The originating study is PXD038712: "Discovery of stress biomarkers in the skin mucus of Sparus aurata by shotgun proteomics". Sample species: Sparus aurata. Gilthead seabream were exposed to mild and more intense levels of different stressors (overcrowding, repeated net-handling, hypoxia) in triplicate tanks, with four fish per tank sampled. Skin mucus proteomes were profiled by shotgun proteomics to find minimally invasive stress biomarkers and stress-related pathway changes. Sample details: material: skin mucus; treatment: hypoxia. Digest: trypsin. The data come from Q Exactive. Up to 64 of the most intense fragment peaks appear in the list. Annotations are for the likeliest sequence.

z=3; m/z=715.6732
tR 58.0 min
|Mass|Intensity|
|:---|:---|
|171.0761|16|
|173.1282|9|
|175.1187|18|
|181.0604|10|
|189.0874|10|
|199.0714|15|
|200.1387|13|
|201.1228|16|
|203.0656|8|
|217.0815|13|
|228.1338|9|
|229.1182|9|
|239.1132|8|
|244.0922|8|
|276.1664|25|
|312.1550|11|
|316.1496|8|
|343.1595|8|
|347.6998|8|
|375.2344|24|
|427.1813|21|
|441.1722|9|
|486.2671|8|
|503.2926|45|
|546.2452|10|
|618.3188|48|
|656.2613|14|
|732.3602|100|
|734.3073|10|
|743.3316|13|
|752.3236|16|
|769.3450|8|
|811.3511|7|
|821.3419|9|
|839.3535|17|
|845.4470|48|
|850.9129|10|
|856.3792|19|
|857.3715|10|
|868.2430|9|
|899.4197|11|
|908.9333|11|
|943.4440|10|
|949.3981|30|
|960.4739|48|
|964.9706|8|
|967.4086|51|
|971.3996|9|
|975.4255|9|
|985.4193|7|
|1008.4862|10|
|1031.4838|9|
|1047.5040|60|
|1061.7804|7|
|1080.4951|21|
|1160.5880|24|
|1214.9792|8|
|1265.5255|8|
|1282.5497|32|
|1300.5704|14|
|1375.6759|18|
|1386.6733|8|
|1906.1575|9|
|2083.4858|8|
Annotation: [(173.1282, "int SL-CO"), (175.1187, "y1"), (189.0874, "a2"), (199.0714, "b2-H2O"), (200.1387, "int LN-CO"), (201.1228, "int SL"), (203.0656, "int DS"), (217.0815, "b2"), (228.1338, "int LN"), (229.1182, "int LD"), (239.1132, "int TH"), (244.0922, "int DQ"), (276.1664, "y2"), (312.1550, "b3-H2O"), (316.1496, "int SLD"), (343.1595, "int DLN"), (375.2344, "y3"), (427.1813, "b4-H2O"), (441.1722, "int DSTH"), (486.2671, "y4-NH3"), (503.2926, "y4"), (618.3188, "y5"), (732.3602, "y6"), (752.3236, "b7-H2O"), (839.3535, "b8-H2O"), (845.4470, "y7"), (850.9129, "y15^2"), (899.4197, "y16-H2O^2"), (943.4440, "y8-NH3"), (960.4739, "y8"), (964.9706, "y17^2"), (967.4086, "b9-H2O"), (985.4193, "b9"), (1008.4862, "y18^2"), (1047.5040, "y9"), (1080.4951, "b10-H2O"), (1160.5880, "y10"), (1282.5497, "b12-H2O"), (1300.5704, "b12"), (1375.6759, "y12")]
Candidate peptides:
- ESLDSTHSQLSDLNDQVTR [almost certain, 99%]
Molecular formula: C86H141N27O37
Monoisotopic mass: 2143.9982 Da
Precursor mass error: -0.2 ppm
Intensity explained: 77%
Protein's organism: Sparus aurata
Residues whose order the peaks leave open: L3-D4, S5-H7, S8-Q9